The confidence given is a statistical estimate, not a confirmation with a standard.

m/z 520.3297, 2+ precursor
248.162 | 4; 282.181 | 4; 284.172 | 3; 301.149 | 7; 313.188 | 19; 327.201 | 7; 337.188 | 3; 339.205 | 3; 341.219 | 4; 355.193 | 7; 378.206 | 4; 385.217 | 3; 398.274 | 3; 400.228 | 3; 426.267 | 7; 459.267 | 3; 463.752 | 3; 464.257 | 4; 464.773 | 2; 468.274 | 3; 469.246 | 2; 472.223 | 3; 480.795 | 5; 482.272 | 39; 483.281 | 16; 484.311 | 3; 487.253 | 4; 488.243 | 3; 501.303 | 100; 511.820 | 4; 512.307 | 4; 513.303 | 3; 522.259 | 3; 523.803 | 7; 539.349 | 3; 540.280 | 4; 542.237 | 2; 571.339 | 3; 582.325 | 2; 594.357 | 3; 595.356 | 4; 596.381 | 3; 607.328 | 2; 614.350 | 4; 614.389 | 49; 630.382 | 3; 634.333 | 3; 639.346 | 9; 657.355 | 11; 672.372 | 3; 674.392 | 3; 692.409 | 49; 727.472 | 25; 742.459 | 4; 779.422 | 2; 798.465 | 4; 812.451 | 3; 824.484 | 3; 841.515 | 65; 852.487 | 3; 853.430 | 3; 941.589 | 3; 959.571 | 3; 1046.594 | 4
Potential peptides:
1) VVNIIPGVTK (99%)
Calculated mass: 1038.6437 Da; Precursor error: +1.1 ppm; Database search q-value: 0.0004; Measured neutral mass: 1038.645 Da
Interpreted peaks:
248.162  y2
313.188  b3
327.201  int. VNI
341.219  int. NII
398.274  a4
426.267  b4
501.303  y5
511.820  parent-NH3^2+
539.349  b5
596.381  y6-H2O
614.389  y6
727.472  y7
824.484  y8-NH3
841.515  y8

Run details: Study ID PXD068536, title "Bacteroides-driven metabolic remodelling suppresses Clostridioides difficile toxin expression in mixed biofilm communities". Organism: Phocaeicola dorei CL02T00C15. The sample: strain: CL02T00C15; medium: SAB+ broth. The enzyme used for digestion was trypsin. Mass spectrometer used: timsTOF Pro.